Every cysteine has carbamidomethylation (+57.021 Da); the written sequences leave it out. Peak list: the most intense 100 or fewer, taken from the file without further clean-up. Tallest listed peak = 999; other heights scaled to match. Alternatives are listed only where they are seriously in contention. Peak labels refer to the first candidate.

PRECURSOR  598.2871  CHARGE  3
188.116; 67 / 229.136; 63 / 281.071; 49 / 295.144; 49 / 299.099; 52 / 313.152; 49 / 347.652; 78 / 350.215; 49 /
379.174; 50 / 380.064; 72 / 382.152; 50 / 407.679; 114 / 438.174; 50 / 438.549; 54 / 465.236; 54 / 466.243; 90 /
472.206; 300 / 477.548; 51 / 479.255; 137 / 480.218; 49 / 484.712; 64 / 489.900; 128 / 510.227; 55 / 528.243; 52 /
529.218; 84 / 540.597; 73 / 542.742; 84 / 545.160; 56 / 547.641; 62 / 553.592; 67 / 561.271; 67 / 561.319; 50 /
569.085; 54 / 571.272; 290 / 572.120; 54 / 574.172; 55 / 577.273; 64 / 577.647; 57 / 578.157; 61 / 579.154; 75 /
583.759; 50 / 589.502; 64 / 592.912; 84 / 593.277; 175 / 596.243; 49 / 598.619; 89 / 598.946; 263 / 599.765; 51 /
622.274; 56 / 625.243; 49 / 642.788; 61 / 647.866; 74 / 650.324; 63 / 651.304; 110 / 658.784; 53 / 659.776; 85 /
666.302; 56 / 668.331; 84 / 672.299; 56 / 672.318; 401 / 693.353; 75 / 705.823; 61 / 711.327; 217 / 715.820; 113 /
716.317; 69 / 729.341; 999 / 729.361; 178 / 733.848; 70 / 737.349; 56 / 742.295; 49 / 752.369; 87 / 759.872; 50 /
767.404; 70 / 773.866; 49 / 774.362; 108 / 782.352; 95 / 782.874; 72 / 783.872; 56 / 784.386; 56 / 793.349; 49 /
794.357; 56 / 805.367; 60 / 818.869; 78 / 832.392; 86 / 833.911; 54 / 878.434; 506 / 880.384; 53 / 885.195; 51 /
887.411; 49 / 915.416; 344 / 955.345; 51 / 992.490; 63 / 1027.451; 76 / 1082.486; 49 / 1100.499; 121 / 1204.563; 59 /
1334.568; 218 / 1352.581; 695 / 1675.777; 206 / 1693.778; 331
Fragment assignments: {"350.215": "VLH internal", "438.174": "HDGQ internal", "472.206": "y3", "479.255": "EVLH internal", "561.271": "b10^2+", "571.272": "y4", "672.318": "y5", "693.353": "b6", "711.327": "y6-H2O", "729.341": "y6", "773.866": "y13-H2O^2+", "774.362": "y13-NH3^2+", "782.874": "y13^2+", "878.434": "b8", "915.416": "y7", "1082.486": "y9-H2O", "1100.499": "y9", "1204.563": "b11-H2O", "1334.568": "y11-H2O", "1352.581": "y11", "1675.777": "y14-H2O", "1693.778": "y14"}
Candidates, best first:
  VEVLHDGQWGTVCHR (confidence 99%)
Mods: only the fixed ones
Molecular formula: C77H117N25O23S
Theoretical neutral mass: 1791.8475 Da
Cleavages seen: 9 of 14
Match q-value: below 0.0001
Order not shown by the fragments: V3-L4, H5-D6, G7-Q8, C13-R15

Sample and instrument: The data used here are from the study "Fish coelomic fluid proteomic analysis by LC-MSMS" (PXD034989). Enzymatic digestion was performed using trypsin. Run on timsTOF Pro.